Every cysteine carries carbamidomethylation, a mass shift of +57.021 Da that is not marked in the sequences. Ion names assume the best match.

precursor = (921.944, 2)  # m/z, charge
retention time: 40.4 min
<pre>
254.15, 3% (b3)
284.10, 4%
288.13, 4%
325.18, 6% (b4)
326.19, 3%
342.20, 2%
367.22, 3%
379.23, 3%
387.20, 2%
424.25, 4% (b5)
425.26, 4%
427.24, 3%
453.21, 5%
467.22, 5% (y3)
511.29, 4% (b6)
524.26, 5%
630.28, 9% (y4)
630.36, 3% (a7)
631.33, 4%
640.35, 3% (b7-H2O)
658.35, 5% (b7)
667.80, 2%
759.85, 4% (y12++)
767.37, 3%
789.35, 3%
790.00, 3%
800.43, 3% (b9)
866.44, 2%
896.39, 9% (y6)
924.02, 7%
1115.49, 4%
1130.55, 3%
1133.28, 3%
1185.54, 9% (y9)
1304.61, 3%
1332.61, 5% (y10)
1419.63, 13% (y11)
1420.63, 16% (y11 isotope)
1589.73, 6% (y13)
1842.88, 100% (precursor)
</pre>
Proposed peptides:
- GPVAVSFAAFEHYYER (0.99)
Elemental formula: C87H119N21O24
Calculated monoisotopic mass: 1841.8737 Da
Explained intensity: 73%
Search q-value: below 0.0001
Protein's organism: Caulobacter vibrioides
Measured neutral mass: 1841.873 Da

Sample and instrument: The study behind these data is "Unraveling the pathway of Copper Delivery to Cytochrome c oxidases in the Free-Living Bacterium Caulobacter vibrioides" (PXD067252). organism=Caulobacter vibrioides NA1000. Sample conditions: strain: NA1000; material: whole cells. Digest: trypsin. Run on timsTOF Pro.